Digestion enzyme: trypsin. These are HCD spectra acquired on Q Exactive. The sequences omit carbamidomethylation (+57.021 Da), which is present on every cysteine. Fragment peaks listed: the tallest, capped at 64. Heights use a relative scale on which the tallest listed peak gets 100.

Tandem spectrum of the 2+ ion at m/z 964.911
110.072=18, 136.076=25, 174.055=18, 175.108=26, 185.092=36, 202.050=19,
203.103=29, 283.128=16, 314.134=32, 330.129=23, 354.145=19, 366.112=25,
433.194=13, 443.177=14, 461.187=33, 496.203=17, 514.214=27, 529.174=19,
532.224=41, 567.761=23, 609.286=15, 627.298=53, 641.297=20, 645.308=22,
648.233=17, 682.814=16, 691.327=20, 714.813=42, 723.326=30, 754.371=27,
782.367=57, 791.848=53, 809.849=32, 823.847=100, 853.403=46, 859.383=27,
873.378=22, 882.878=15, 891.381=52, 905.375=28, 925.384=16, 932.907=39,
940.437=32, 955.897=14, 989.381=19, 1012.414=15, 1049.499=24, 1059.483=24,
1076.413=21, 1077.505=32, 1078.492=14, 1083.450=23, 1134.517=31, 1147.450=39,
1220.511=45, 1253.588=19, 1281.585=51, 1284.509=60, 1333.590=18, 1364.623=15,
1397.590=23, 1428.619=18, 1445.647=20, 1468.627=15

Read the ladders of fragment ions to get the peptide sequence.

The precursor sits at m/z 964.911 with charge 2+, so the neutral mass is 1927.807 Da.

y series (read from the C-terminus; start 19.018, water plus a proton):
y2 283.128: +264.110 = a gap, perhaps T + Y
y? 648.233: +365.105 = a gap, left open
y? 989.381: +341.148 = a gap, left open
y? 1076.413: +87.032 = S
y? 1147.450: +71.037 = A
y? 1284.509: +137.059 = H
y? 1397.590: +113.081 = L/I
y? 1468.627: +71.037 = A
Final y -> MH+: 460.19 = a gap, left open

From a start of one proton (1.007), the b ions read from the N-terminal end:
b2 203.103: +202.096 = a gap, perhaps A + M, or T + T
b4 461.187: +258.084 = tentatively E + E
b5 532.224: +71.037 = A
b6 645.308: +113.084 = L/I
b7 782.367: +137.059 = H
b8 853.403: +71.036 = A
b9 940.437: +87.034 = S
b11 1134.517: +194.080 = a gap, perhaps G + H
b12 1281.585: +147.068 = F
b13 1428.619: +147.034 = M(+15.99)
Subtract the last b ion from the whole peptide (MH+, less water): 482.19 = a gap, left open

Joining the ladders at b 1428.619 and y 283.128: 218.07 = a gap, perhaps A + M(+15.99), or M + S

Result: [202.096][258.084]ALHAS[194.080]FM(ox)[218.07][264.110], incomplete where a mass is shown. L = Leu or Ile.

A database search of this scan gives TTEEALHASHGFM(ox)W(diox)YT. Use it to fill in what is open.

202.096 Da is TT, whose residues add up to 202.095.
258.084 Da is EE, whose residues add up to 258.085.
194.080 Da is HG, whose residues add up to 194.080.
218.07 Da is W(diox), whose residues add up to 218.069.
264.110 Da is YT, whose residues add up to 264.111.
Calculated mass 1927.805 Da; observed 1927.807 Da.

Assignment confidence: good
Labelled peaks:
| m/z | ion |
|---|---|
| 110.072 | immonium H |
| 136.076 | immonium Y |
| 175.108 | a2+ |
| 185.092 | b2-H2O+ |
| 203.103 | b2+ |
| 283.128 | y2+ |
| 314.134 | b3-H2O+ |
| 330.129 | int(EEA) |
| 366.112 | int(M(ox)W(diox)) |
| 433.194 | a4+ |
| 443.177 | b4-H2O+ |
| 461.187 | b4+ |
| 514.214 | b5-H2O+ |
| 529.174 | int(M(ox)W(diox)Y) |
| 532.224 | b5+ |
| 567.761 | b11++ |
| 627.298 | b6-H2O+ |
| 641.297 | b12++ |
| 645.308 | b6+ |
| 648.233 | y4+ |
| 714.813 | b13++ |
| 754.371 | a7+ |
| 782.367 | b7+ |
| 823.847 | b14++ |
| 853.403 | b8+ |
| 905.375 | b15++ |
| 925.384 | y7-CH4SO+ |
| 932.907 | parent-CH4SO++ |
| 940.437 | b9+ |
| 955.897 | parent-H2O++ |
| 989.381 | y7+ |
| 1012.414 | y8-CH4SO+ |
| 1059.483 | b10-H2O+ |
| 1076.413 | y8+ |
| 1083.450 | y9-CH4SO+ |
| 1134.517 | b11+ |
| 1147.450 | y9+ |
| 1220.511 | y10-CH4SO+ |
| 1253.588 | a12+ |
| 1281.585 | b12+ |
| 1284.509 | y10+ |
| 1333.590 | y11-CH4SO+ |
| 1364.623 | b13-CH4SO+ |
| 1397.590 | y11+ |
| 1428.619 | b13+ |
| 1468.627 | y12+ |